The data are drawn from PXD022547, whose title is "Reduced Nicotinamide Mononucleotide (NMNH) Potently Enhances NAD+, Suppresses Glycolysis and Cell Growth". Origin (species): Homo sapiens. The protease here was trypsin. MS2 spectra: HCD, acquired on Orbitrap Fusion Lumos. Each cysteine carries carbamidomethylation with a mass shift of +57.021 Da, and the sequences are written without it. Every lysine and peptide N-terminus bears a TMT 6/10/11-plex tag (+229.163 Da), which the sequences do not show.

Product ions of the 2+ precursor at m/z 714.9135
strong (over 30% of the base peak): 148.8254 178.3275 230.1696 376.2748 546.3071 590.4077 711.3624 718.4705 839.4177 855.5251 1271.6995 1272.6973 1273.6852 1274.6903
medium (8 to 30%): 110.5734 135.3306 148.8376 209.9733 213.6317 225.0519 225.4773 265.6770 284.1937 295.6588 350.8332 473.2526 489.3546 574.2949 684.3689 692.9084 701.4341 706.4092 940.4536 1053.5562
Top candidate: ENTHQTLK (0.99)
Molecular formula: C56[13C]8H107N15[15N]2O19
Precursor error: -1.0 ppm
Explained intensity: 49%
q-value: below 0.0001
From protein: MICOS complex subunit MIC19 (CHCHD3, Q9NX63)
Neutral mass: 1427.812 Da
Fragment annotation:
- 376.2748: y1
- 489.3546: y2
- 590.4077: y3
- 718.4705: y4
- 855.5251: y5
- 473.2526: b2
- 574.2949: b3
- 711.3624: b4
- 839.4177: b5
- 940.4536: b6
- 1053.5562: b7
- 701.4341: y4-NH3
- 546.3071: a3
- 706.4092: p-NH3 2+
- 230.1696: intact tag